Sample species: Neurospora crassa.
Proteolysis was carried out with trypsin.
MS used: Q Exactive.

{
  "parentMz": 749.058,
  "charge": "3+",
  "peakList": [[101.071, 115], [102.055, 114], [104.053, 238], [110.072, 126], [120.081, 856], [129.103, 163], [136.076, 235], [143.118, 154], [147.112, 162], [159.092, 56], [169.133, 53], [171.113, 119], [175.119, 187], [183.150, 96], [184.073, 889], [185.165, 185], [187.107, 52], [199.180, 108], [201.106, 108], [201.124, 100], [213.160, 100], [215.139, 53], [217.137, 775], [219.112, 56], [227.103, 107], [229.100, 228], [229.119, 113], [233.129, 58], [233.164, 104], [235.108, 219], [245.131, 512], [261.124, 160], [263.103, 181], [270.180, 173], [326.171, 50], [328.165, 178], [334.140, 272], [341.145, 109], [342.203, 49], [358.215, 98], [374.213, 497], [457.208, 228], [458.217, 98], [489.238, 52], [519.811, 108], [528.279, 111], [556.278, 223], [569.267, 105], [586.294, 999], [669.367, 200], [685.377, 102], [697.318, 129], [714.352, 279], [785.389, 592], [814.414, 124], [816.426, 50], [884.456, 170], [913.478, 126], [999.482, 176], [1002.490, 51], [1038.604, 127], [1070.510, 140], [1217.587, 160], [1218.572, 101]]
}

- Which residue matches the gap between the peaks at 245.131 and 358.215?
  The gap amounts to 113.084; the matching residue is leucine or isoleucine (L/I) at residue mass 113.084.

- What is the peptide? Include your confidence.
  MLLPM[Oxidation]VDVIFADVAQPDQAR
Conf.: 90%
Other possibilities: nothing close

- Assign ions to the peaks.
  101.071 is immonium Q, 104.053 is immonium M, 120.081 is immonium F, 143.118 is VA-CO internal, 171.113 is VA internal, 175.119 is y1, 185.165 is VI-CO internal, 213.160 is VI internal, 217.137 is a2, 219.112 is FA internal, 245.131 is b2, 334.140 is FAD internal, 341.145 is QPD internal, 358.215 is b3, 374.213 is y3, 489.238 is y4, 569.267 is y5-NH3, 586.294 is y5, 697.318 is y6-NH3, 714.352 is y6, 785.389 is y7, 884.456 is y8, 999.482 is y9, 1070.510 is y10, 1217.587 is y11